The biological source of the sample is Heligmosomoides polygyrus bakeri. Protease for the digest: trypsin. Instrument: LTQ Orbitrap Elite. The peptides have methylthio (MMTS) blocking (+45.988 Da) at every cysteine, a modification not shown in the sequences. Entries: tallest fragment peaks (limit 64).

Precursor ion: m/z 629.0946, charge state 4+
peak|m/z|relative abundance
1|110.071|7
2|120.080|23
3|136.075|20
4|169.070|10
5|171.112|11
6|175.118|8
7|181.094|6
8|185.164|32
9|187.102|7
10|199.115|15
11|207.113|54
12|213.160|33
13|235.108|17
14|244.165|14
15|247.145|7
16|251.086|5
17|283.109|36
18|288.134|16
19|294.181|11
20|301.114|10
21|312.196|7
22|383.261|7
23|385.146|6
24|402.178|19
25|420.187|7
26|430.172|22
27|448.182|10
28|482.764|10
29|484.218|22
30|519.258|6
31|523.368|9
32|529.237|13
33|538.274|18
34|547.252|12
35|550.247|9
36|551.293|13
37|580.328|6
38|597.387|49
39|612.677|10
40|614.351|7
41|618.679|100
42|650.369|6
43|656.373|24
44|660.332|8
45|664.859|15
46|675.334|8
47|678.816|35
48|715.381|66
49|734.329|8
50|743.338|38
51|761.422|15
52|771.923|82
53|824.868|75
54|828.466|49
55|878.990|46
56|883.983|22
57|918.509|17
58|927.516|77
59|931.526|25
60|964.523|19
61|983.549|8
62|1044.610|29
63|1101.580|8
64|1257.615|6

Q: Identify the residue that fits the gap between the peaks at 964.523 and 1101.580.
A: The residue mass of histidine (H) is 137.059, which matches the gap of 137.057.

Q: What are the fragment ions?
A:
m/z 175.118: y1
m/z 964.523: y8
m/z 482.764: y8^2
m/z 1101.580: y9
m/z 551.293: y9^2
m/z 664.859: y11^2
m/z 715.381: y12^2
m/z 771.923: y13^2
m/z 828.466: y14^2
m/z 878.990: y15^2
m/z 927.516: y16^2
m/z 618.679: y16^3
m/z 656.373: y17^3
m/z 301.114: b3
m/z 448.182: b4
m/z 547.252: b5
m/z 660.332: b6
m/z 918.509: y16-18^2
m/z 430.172: b4-18
m/z 529.237: b5-18
m/z 420.187: a4
m/z 519.258: a5
m/z 185.164: internal VL-28
m/z 213.160: internal VL
m/z 247.145: internal FV
m/z 110.071: immonium H
m/z 120.080: immonium F

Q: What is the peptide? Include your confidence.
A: EGNFVLPTIITNLHHDDPVILR (prob. 99%)

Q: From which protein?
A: aldehyde dehydrogenase (NAD(+)) (A0A183GHQ9), residues 303 to 324; number of other genes with the same peptide: 1.

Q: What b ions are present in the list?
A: b3, b4, b5 and b6.

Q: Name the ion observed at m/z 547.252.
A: At m/z 547.252: b5, corresponding to the first 5 residues (EGNFV), charge 1+.

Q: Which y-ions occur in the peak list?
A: y1, y8, y9, y11, y12, y13, y14, y15, y16 and y17.